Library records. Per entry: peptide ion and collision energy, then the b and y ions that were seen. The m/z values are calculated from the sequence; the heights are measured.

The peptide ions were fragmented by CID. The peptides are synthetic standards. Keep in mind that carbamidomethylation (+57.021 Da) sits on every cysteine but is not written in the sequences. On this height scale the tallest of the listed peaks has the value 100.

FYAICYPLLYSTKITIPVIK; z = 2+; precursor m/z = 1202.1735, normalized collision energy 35
  382.176(6) = b(3)
  456.318(36) = y(4)
  495.260(4) = b(4)
  569.402(9) = y(5)
  655.291(2) = b(5)
  670.450(11) = y(6)
  688.432(4) = y(12)++
  783.534(11) = y(7)
  793.500(11) = y(14)++
  810.910(6) = b(13)++
  818.354(13) = b(6)
  875.032(15) = y(15)++
  911.629(9) = y(8)
  915.407(6) = b(7)
  917.976(4) = b(15)++
  955.047(15) = y(16)++
  974.518(11) = b(16)++
  1011.589(17) = y(17)++
  1012.677(21) = y(9)
  1023.044(11) = b(17)++
  1028.491(9) = b(8)
  1047.108(26) = y(18)++
  1072.579(13) = b(18)++
  1099.708(32) = y(10)
  1129.121(19) = b(19)++
  1141.575(32) = b(9)
  1262.772(47) = y(11)
  1304.638(13) = b(10)
  1375.856(21) = y(12)
  1391.670(6) = b(11)
  1488.940(9) = y(13)
  1492.718(4) = b(12)
  1585.993(100) = y(14)
  1620.813(6) = b(13)
  1733.897(15) = b(14)
  1749.056(23) = y(15)
  1834.945(4) = b(15)
  1909.087(23) = y(16)
  1948.029(43) = b(16)

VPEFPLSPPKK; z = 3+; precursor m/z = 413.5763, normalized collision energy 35
  147.113(10) = y(1)
  186.634(10) = y(3)++
  197.128(8) = b(2)
  235.160(19) = y(4)++
  278.676(17) = y(5)++
  326.171(2) = b(3)
  335.218(6) = y(6)++
  372.261(12) = y(3)
  383.745(17) = y(7)++
  457.279(10) = y(8)++
  469.313(73) = y(4)
  473.239(8) = b(4)
  521.800(27) = y(9)++
  546.808(8) = b(10)++
  556.345(37) = y(5)
  570.292(100) = b(5)
  683.376(19) = b(6)
  766.482(4) = y(7)
  770.408(4) = b(7)

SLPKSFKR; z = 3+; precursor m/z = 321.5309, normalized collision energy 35
  201.123(10) = b(2)
  381.735(100) = y(6)++
  537.314(1) = y(4)